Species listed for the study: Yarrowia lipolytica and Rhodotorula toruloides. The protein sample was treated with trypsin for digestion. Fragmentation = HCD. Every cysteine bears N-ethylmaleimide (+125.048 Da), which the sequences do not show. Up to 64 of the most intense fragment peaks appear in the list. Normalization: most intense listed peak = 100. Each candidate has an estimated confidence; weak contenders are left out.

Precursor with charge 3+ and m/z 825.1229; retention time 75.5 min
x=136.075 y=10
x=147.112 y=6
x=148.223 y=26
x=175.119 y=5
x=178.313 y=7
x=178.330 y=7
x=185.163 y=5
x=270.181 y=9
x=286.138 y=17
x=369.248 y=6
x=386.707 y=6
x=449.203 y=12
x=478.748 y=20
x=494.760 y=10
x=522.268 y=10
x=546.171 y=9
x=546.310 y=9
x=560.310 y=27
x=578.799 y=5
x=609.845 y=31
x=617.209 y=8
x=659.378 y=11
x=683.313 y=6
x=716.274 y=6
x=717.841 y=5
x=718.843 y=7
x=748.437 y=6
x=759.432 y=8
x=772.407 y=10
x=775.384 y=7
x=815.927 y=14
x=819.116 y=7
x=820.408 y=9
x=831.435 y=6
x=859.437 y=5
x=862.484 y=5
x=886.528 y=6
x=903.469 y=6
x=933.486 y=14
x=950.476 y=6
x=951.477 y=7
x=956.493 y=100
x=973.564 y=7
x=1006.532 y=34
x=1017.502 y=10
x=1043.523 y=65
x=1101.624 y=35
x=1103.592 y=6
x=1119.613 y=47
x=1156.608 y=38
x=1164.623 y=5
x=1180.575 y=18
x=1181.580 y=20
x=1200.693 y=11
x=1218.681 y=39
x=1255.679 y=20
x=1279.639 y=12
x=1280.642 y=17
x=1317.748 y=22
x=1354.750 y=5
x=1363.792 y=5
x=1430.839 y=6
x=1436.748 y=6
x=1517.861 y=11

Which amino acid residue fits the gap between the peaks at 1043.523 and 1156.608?
Here the gap is 113.085, a match for leucine or isoleucine (L/I) with its residue mass of 113.084.

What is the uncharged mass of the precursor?
The neutral mass is 2472.347 Da, from (m/z − 1.00728) × 3.

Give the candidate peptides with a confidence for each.
RTYTLLNSGLVVLSPSPSLYHR
Match probability: 99%

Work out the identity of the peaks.
136.075 -> Imm-Y, 175.119 -> y1, 270.181 -> GLV internal, 369.248 -> GLVV internal, 386.707 -> y6^2+, 478.748 -> y8^2+, 494.760 -> b9-18^2+, 522.268 -> b4, 560.310 -> b10^2+, 578.799 -> y10^2+, 609.845 -> b11^2+, 659.378 -> b12^2+, 748.437 -> b6, 759.432 -> b14^2+, 772.407 -> y6, 819.116 -> precursor-18^3+, 859.437 -> y7, 862.484 -> b7, 956.493 -> y8, 1006.532 -> b9, 1043.523 -> y9, 1119.613 -> b10, 1156.608 -> y10, 1218.681 -> b11, 1255.679 -> y11, 1317.748 -> b12, 1354.750 -> y12, 1430.839 -> b13, 1517.861 -> b14

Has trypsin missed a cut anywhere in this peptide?
1 (after R1).

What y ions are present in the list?
y1, y6, y7, y8, y9, y10, y11 and y12.

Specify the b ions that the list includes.
b4, b6, b7, b9, b10, b11, b12, b13 and b14.

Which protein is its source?
Glycosyl transferase (FGENESH: predicted gene_5.516, A0A0K3CF00, Rhodotorula toruloides), residues 178 to 199.